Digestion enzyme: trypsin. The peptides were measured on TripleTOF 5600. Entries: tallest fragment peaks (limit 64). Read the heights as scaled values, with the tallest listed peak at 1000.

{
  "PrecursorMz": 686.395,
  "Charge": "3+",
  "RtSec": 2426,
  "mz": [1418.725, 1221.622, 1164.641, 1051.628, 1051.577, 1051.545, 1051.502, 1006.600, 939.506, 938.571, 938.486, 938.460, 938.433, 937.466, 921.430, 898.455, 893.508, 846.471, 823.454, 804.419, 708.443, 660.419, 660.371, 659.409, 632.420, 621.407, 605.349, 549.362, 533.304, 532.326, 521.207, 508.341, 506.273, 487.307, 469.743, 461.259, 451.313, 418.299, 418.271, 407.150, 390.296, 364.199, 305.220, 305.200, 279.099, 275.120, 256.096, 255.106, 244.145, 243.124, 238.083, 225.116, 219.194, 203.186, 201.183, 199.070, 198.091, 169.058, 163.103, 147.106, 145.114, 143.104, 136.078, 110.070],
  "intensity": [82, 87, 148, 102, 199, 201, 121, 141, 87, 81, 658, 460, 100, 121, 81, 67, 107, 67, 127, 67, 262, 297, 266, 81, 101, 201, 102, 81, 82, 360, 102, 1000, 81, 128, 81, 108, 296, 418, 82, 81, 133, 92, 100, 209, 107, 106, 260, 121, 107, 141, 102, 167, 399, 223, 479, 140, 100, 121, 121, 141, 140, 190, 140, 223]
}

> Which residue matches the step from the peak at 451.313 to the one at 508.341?
The match is glycine (G): gap 57.028, residue mass 57.021.

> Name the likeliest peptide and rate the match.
{"(itraq8)-LNQYDLLGQSIGK(itraq8)": "99%"}

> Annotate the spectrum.
imm Y 136.078, a1 390.296, QYD internal 407.150, b1 418.299, y1 451.313, y2 508.341, y4 708.443, b4 823.454, b5 938.486, y7 1006.600, b6 1051.577, b7 1164.641, b10-H2O 1418.725

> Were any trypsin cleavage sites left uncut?
No site was missed.

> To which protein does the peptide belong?
Gamma-aminobutyric acid receptor subunit alpha-2 (Gabra2, P23576), residues 215 to 227.

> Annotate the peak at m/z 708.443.
The annotation at m/z 708.443 is y4, which stands for the last 4 residues (SIGK), charge 1+.

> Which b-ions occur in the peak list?
b1, b4, b5, b6 and b7.